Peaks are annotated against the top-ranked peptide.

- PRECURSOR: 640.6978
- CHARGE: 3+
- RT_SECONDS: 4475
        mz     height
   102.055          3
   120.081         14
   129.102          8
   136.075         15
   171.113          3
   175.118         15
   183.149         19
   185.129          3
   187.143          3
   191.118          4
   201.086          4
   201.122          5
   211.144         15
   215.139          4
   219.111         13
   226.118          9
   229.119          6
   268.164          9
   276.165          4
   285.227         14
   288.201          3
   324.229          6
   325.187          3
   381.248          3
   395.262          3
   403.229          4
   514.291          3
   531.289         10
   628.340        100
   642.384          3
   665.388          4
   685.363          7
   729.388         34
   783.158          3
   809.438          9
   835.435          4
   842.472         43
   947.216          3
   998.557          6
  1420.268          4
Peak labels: {"y1": 175.118, "y3": 403.229, "y4": 531.289, "y5": 628.340, "y6": 729.388, "y7": 842.472, "y9": 998.557, "b2": 171.113, "b3": 268.164, "b4": 381.248, "b8": 809.438, "int LP-CO": 183.149, "int IA": 185.129, "int IT-CO": 187.143, "int AE": 201.086, "int DL-CO": 201.122, "int LP": 211.144, "int IT": 215.139, "int PQ": 226.118, "int DL": 229.119, "int LPI": 324.229, "int PQV": 325.187, "int PIIA": 395.262, "Imm-E": 102.055}
Matches:
1. GLPIIAEDLGVITPQVER, 99%
Modifications: none | Elemental formula: C86H146N22O27 | Error: -0.6 ppm | Intensity explained: 75% | Backbone bonds with an ion: 11 of 17 | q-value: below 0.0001 | Observed mass: 1919.072 Da

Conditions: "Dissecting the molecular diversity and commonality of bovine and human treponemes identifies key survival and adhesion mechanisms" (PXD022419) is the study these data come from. Experimental condition: material: cell pellet. Digestion enzyme: trypsin. Data acquired on Q Exactive.